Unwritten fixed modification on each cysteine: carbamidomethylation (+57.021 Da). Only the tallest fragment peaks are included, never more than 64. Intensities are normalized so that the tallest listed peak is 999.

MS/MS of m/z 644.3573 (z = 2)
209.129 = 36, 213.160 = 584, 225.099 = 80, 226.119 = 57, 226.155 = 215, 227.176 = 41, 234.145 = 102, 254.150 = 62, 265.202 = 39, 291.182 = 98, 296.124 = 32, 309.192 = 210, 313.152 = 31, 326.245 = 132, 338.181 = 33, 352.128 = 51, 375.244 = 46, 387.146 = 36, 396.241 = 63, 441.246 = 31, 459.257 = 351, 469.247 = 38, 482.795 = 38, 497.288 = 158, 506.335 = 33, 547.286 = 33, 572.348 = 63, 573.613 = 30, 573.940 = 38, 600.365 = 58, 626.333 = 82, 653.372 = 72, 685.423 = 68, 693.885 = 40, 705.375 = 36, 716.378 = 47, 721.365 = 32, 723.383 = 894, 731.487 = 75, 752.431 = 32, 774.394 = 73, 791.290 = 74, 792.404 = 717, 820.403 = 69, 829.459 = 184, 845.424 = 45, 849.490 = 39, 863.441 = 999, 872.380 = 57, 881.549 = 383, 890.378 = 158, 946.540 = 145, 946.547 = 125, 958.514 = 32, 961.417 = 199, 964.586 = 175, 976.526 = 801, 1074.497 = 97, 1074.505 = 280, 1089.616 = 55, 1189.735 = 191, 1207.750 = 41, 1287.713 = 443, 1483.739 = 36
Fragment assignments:
y2 +SK 234.15
y4 +PQ 459.26
y5 +L 572.35
y6 +L 685.42
y8 +PV 881.55
b2 +KP 226.16
b6 716.38
b7 +L 829.46
y4-H2O 441.25
y9-H3PO4 964.59
y9-H3PO4(2+) 482.80
b2-NH3 209.13
b3-H3PO4 309.19
b7-H3PO4 731.49
parent 1287.71
int PQS 313.15
int VLL 326.25
Putative IDs: {"KPT[Phospho]PVLLPQSK": "98%"}
Modifications: phosphorylation on T3
Elemental formula: C56H99N14O18P
Calculated monoisotopic mass: 1286.6999 Da
Precursor error: +0.1 ppm
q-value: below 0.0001
Source protein: Translocation protein SEC63 homolog (SEC63, Q9UGP8)
Taxon: Homo sapiens
Observed mass: 1286.700 Da

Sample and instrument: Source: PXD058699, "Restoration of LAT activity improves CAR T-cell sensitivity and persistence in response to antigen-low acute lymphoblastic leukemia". Species sampled: Homo sapiens. SDS/TCEP lysis, SP3 digestion with Lys-C/trypsin, TiO2 then Fe-NTA phosphopeptide enrichment, high-pH C18 fractionation into 12 concatenated fractions; SILAC (light/medium/heavy) analysed on Q Exactive HF-X. Protein cleavage by trypsin. Instrument = Q Exactive HF-X. These are deconvoluted peaks, so an ion of higher charge, the precursor included, can appear at its 1+ m/z.